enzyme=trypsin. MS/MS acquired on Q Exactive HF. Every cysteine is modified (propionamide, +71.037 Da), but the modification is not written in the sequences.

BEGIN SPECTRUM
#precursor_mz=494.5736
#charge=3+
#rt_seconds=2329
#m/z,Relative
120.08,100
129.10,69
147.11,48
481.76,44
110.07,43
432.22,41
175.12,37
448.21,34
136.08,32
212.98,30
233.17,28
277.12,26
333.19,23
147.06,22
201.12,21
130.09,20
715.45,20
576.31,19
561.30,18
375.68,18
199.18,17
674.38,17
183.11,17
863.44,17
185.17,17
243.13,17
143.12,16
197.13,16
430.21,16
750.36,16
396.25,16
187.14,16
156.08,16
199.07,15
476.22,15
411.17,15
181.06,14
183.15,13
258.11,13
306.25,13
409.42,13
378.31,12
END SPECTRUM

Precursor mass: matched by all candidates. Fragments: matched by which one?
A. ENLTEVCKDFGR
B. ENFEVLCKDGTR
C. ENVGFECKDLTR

Candidate B, ENFEVLCKDGTR. b and y ions matched to peaks: 1 for A, 9 for B and 1 for C.

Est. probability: 0.99
Peak identities: 120.08 is imm F | 175.12 is y1 | 333.19 is y3 | 375.68 is y6 2+ | 432.22 is y7 2+ | 448.21 is y4 | 481.76 is y8 2+ | 576.31 is y5 | 750.36 is y6 | 863.44 is y7